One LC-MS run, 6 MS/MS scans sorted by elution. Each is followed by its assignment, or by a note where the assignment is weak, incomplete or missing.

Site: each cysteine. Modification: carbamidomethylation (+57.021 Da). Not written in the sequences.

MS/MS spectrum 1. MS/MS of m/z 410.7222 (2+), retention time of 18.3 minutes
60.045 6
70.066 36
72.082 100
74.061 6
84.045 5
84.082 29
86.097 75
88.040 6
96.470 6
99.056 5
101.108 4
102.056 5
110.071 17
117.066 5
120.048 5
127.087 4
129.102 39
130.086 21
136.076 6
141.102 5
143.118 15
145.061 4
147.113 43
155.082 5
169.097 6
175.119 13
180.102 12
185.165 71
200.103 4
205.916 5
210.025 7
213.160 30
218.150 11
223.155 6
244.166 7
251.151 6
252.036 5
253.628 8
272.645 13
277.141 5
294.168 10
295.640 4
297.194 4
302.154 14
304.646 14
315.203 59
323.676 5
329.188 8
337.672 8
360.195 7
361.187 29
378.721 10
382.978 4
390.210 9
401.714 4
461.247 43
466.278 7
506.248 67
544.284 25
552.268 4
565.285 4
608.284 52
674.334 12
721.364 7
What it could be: {"VIM(ox)ATNR": "65%"}
Explained peaks: 175.119 is y1 | 390.210 is y3 | 461.247 is y4 | 608.284 is y5 | 304.646 is y5++ | 721.364 is y6 | 361.187 is y6++ | 213.160 is b2 | 360.195 is b3 | 544.284 is y5-CH4SO | 272.645 is y5-CH4SO++ | 295.640 is y5-H2O++ | 329.188 is y6-CH4SO++ | 185.165 is a2 | 378.721 is parent-CH4SO++ | 401.714 is parent-H2O++ | 72.082 is imm. V | 74.061 is imm. T | 86.097 is imm. L/I

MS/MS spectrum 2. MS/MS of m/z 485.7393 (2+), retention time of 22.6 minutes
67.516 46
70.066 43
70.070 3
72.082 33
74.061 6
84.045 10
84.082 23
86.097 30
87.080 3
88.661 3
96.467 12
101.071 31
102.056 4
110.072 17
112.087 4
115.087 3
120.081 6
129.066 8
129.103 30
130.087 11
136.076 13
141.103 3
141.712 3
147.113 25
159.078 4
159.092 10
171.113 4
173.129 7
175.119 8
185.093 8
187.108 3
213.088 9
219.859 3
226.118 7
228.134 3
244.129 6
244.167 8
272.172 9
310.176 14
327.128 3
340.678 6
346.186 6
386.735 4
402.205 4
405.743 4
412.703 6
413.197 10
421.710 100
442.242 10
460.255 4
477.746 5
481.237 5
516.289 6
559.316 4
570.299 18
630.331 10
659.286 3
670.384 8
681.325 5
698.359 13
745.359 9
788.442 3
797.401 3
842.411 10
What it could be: {"GAPDNGLGNR": "85%"}
Chemical formula: C38H63N15O15
Theoretical neutral mass: 969.4628 Da
Error: +1.3 ppm
Explained intensity: 44%
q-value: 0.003
Organism: Pristionchus pacificus
Explained peaks: 175.119 is y1 | 346.186 is y3 | 516.289 is y5 | 630.331 is y6 | 745.359 is y7 | 842.411 is y8 | 421.710 is y8++ | 129.066 is b2 | 226.118 is b3 | 442.242 is y4-NH3 | 412.703 is y8-H2O++ | 413.197 is y8-NH3++ | 101.071 is a2 | 171.113 is int. GL | 185.093 is int. PD-CO | 213.088 is int. PD | 228.134 is int. GLG | 327.128 is int. PDN | 70.066 is imm. P | 86.097 is imm. L/I | 112.087 is imm. R-NH3

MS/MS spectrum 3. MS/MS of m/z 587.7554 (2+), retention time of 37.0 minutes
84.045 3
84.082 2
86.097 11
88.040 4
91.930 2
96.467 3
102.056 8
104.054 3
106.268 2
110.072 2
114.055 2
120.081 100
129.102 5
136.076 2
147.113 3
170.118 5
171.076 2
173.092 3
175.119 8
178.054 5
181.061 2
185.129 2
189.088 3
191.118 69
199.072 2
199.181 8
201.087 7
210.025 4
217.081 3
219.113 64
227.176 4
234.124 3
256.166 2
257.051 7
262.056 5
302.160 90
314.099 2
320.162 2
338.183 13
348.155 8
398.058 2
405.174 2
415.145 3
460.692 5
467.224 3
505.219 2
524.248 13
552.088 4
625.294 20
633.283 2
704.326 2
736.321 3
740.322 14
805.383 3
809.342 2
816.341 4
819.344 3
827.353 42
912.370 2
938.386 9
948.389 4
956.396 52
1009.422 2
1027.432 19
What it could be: {"FAEFDQMMR": "55%"}
Explained peaks: 175.119 is y1 | 827.353 is y6 | 956.396 is y7 | 1027.432 is y8 | 219.113 is b2 | 348.155 is b3 | 809.342 is y6-H2O | 405.174 is y6-H2O++ | 938.386 is y7-H2O | 1009.422 is y8-H2O | 505.219 is y8-H2O++ | 191.118 is a2 | 320.162 is a3 | 173.092 is int. AE-CO | 201.087 is int. AE | 84.045 is imm. E-H2O | 88.040 is imm. D | 102.056 is imm. E | 104.054 is imm. M | 120.081 is imm. F

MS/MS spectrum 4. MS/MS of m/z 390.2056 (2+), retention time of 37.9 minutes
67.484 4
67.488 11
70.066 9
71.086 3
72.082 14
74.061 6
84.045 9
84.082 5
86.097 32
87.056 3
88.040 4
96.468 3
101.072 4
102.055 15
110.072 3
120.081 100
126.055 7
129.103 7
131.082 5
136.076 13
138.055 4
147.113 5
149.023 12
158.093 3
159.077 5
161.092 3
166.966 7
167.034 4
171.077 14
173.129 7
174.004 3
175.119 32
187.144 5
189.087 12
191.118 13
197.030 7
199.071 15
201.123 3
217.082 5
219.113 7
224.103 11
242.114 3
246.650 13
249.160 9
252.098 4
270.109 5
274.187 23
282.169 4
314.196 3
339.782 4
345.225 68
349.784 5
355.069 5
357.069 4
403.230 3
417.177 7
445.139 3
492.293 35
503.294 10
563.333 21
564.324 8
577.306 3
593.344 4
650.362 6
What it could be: {"ESAFAVR": "95%"}
Chemical formula: C34H54N10O11
Theoretical neutral mass: 778.3974 Da
Error: -0.9 ppm
Explained intensity: 61%
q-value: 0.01
Organism: Pristionchus pacificus
Explained peaks: 175.119 is y1 | 274.187 is y2 | 345.225 is y3 | 492.293 is y4 | 246.650 is y4++ | 563.333 is y5 | 282.169 is y5++ | 650.362 is y6 | 217.082 is b2 | 158.093 is y1-NH3 | 199.071 is b2-H2O | 270.109 is b3-H2O | 417.177 is b4-H2O | 102.055 is a1 | 189.087 is a2 | 131.082 is int. SA-CO | 159.077 is int. SA | 191.118 is int. AF-CO | 219.113 is int. AF | 72.082 is imm. V | 84.045 is imm. E-H2O | 120.081 is imm. F

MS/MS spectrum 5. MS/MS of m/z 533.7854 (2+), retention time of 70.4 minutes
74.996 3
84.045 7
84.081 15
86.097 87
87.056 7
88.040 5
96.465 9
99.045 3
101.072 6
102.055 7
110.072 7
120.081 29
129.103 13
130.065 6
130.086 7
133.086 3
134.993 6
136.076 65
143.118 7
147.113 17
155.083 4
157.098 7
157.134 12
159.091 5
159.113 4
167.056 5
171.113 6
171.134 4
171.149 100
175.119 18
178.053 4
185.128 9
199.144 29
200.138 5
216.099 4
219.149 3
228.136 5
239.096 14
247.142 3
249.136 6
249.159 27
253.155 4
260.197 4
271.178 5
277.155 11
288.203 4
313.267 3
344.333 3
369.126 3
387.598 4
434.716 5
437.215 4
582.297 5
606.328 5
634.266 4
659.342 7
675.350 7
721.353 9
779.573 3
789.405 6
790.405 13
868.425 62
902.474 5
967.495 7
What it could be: {"VVFDNTMLK": "90%"}
Chemical formula: C48H79N11O14S
Theoretical neutral mass: 1065.5529 Da
Error: +3.2 ppm
Explained intensity: 54%
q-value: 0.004
Organism: Pristionchus pacificus
Explained peaks: 147.113 is y1 | 260.197 is y2 | 606.328 is y5 | 721.353 is y6 | 868.425 is y7 | 434.716 is y7++ | 967.495 is y8 | 199.144 is b2 | 129.103 is y1-H2O | 130.086 is y1-NH3 | 171.149 is a2 | 216.099 is int. NT | 219.149 is int. VF-CO | 247.142 is int. VF | 84.081 is imm. K-NH3 | 86.097 is imm. L/I | 87.056 is imm. N | 88.040 is imm. D | 120.081 is imm. F

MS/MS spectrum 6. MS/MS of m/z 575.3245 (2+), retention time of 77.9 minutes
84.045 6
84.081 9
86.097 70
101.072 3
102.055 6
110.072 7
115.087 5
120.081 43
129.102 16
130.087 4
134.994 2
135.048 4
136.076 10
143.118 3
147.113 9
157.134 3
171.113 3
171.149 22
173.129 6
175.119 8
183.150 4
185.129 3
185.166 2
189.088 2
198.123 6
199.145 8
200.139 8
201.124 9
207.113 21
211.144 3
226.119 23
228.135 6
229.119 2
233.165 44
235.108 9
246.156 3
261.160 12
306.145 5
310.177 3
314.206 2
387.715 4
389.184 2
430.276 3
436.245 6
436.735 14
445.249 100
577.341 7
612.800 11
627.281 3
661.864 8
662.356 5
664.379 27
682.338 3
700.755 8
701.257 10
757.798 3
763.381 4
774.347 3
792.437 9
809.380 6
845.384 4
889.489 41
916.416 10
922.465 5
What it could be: {"FIPQSFAIAR": "95%"}
Chemical formula: C55H84N14O13
Theoretical neutral mass: 1148.6342 Da
Error: +0.2 ppm
Explained intensity: 67%
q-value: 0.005
Organism: Pristionchus pacificus
Explained peaks: 175.119 is y1 | 246.156 is y2 | 430.276 is y4 | 577.341 is y5 | 664.379 is y6 | 792.437 is y7 | 889.489 is y8 | 445.249 is y8++ | 261.160 is b2 | 387.715 is y7-H2O++ | 436.245 is y8-H2O++ | 436.735 is y8-NH3++ | 233.165 is a2 | 157.134 is int. AI-CO | 183.150 is int. IP-CO | 185.129 is int. AI | 198.123 is int. PQ-CO | 207.113 is int. SF-CO | 211.144 is int. IP | 226.119 is int. PQ | 235.108 is int. SF | 306.145 is int. SFA | 84.045 is imm. Q-NH3 | 86.097 is imm. L/I | 101.072 is imm. Q | 120.081 is imm. F

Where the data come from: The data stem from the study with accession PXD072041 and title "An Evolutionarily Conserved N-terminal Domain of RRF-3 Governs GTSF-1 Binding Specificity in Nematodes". The study covers Caenorhabditis briggsae and Pristionchus pacificus. The study tests whether the nematode GTSF-1 binds the RNA-dependent RNA polymerase RRF-3, rather than PIWI, across nematode species, and maps the binding domain. Immunoprecipitation with mass spectrometry of GTSF-1 from gravid adult lysates of C. briggsae and P. pacificus was compared with rabbit IgG control pull-downs or gtsf-1 deletion animals, with 4 biological replicates. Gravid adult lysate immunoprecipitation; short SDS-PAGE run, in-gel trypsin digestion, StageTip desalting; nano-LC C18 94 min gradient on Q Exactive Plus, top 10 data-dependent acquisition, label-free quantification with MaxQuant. Recorded for this sample: material: whole animals (gravid adults); genotype: wild type; treatment: IgG control (rabbit IgG); time: adult; extract: immunoprecipitation. For digestion, trypsin was used. The peptide ions were fragmented by HCD; the mass spectrometer was Q Exactive Plus.